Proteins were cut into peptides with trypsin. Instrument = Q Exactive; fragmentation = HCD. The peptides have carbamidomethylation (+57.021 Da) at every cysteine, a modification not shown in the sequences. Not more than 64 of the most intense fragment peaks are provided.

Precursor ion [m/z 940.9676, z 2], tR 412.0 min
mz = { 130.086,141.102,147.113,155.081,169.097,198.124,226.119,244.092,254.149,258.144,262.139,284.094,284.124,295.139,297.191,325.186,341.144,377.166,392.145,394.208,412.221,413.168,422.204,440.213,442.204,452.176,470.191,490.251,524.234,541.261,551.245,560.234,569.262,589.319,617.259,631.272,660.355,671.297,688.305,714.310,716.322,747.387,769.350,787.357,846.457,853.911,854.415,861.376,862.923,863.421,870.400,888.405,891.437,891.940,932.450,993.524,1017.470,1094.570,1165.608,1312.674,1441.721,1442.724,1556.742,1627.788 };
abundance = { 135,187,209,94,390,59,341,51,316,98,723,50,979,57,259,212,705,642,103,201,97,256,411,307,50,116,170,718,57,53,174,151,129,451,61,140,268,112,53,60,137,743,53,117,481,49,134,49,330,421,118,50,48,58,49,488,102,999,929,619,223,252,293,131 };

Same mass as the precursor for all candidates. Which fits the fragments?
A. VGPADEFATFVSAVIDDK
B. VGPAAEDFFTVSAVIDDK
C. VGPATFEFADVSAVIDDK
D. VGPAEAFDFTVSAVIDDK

A fits best.

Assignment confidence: firm, 99%
Annotated peaks:
- y1-NH3, 130.086
- internal PA-CO, 141.102
- y1, 147.113
- internal GP, 155.081
- internal PA, 169.097
- internal GPA, 226.119
- b3, 254.149
- internal VSA, 258.144
- y2, 262.139
- internal PAD, 284.124
- a4, 297.191
- b4, 325.186
- internal GPAD, 341.144
- y3, 377.166
- internal DEF, 392.145
- a5, 412.221
- internal PADE, 413.168
- b5-H2O, 422.204
- b5, 440.213
- y4, 490.251
- a6, 541.261
- b6-H2O, 551.245
- internal PADEF, 560.234
- b6, 569.262
- y5, 589.319
- internal PADEFA, 631.272
- y6, 660.355
- b7, 716.322
- y7, 747.387
- b8-H2O, 769.350
- b8, 787.357
- y8, 846.457
- y16-H2O²⁺, 853.911
- y16-NH3²⁺, 854.415
- y16²⁺, 862.923
- y16²⁺ isotope, 863.421
- b9-H2O, 870.400
- b9, 888.405
- y17²⁺, 891.437
- y17²⁺ isotope, 891.940
- precursor-NH3²⁺, 932.450
- y9, 993.524
- b10-H2O, 1017.470
- y10, 1094.570
- y11, 1165.608
- y12, 1312.674
- y13, 1441.721
- y13 isotope, 1442.724
- y14, 1556.742
- y15, 1627.788